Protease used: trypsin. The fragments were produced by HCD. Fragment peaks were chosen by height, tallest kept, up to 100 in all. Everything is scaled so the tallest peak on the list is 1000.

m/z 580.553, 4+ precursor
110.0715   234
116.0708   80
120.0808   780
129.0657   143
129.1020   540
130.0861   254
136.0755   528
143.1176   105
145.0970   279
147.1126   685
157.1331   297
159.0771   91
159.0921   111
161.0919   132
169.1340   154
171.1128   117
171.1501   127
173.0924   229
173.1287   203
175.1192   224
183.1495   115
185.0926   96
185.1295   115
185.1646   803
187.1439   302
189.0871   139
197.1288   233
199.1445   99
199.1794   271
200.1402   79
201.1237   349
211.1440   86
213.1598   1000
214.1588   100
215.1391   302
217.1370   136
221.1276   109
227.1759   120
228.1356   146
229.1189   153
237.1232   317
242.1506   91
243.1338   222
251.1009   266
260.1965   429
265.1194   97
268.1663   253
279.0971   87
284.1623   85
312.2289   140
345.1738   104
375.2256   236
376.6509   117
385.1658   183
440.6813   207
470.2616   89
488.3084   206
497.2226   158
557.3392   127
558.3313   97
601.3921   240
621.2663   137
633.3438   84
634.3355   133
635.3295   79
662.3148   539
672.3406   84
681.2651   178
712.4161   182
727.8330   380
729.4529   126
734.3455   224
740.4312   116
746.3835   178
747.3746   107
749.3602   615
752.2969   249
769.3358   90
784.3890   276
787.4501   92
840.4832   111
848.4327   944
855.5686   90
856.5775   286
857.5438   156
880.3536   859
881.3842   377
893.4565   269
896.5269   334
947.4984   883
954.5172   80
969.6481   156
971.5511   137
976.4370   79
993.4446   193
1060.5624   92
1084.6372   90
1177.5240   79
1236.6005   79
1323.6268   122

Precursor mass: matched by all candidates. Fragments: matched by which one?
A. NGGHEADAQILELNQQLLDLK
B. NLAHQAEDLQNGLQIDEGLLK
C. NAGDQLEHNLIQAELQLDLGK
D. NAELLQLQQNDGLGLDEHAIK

A, i.e. NGGHEADAQILELNQQLLDLK. Ion matches (b and y): 15 for A, 6 for B, 1 for C and 2 for D.

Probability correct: 0.99
Fragment matches:
880.3536	b(9)
147.1126	y(1)
129.1020	y(1)-H2O
260.1965	y(2)
130.0861	y(1)-NH3
752.2969	b(8)
601.3921	y(5)
375.2256	y(3)
110.0715	H immonium
440.6813	b(9)^2+
488.3084	y(4)
993.4446	b(10)
712.4161	y(6)-NH3
681.2651	b(7)
497.2226	b(10)^2+
971.5511	y(8)
729.4529	y(6)
376.6509	b(8)^2+
840.4832	y(7)-NH3
1084.6372	y(9)
470.2616	internal LELN
954.5172	y(8)-NH3